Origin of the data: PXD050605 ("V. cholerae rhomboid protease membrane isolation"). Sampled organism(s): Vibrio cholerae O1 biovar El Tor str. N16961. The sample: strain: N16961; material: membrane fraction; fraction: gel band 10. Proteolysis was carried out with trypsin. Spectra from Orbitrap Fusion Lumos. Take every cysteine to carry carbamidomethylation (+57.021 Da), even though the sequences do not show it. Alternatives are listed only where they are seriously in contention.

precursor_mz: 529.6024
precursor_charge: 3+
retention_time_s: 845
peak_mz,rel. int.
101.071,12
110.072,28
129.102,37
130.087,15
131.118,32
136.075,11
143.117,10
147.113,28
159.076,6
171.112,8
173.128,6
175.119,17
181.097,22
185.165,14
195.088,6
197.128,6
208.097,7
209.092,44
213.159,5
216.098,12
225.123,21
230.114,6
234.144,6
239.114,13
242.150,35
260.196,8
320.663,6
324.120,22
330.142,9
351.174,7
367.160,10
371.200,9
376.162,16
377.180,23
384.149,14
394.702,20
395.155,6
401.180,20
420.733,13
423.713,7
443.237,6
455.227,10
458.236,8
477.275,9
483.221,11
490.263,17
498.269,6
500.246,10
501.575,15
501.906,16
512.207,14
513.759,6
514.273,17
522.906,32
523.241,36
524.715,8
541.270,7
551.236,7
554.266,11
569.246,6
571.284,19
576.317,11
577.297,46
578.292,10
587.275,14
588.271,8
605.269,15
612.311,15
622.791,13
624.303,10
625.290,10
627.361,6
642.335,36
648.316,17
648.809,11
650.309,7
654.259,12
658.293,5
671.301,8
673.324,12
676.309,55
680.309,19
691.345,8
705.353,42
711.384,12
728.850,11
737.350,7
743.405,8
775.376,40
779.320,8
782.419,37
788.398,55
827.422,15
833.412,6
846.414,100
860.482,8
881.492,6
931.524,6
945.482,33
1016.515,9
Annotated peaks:
  147.11 y1
  234.14 y2
  371.20 y3
  458.24 y4
  605.27 y5
  676.31 y6
  775.38 y7
  846.41 y8
  423.71 y8++
  945.48 y9
  1016.52 y10
  673.32 y14++
  737.35 y15++
  242.15 b2
  571.28 b6
  129.10 y1-H2O
  130.09 y1-NH3
  541.27 y5-CH4SO
  612.31 y6-CH4SO
  658.29 y6-H2O
  330.14 y6-NH3++
  782.42 y8-CH4SO
  500.25 y10-NH3++
  728.85 y15-NH3++
  225.12 b2-NH3
  554.27 b6-NH3
  624.30 b7-H2O
  625.29 b7-NH3
  216.10 int SGA
  101.07 immonium Q
  110.07 immonium H
Proposed peptides:
* LQSGANAVAVAM(ox)SHSK	high
Chemical formula: C65H111N21O23S | Calculated monoisotopic mass: 1585.7882 Da | Intensity explained: 39% | Backbone bonds with an ion: 12 of 15 | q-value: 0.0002 | Residues the ladder does not order: S3-N6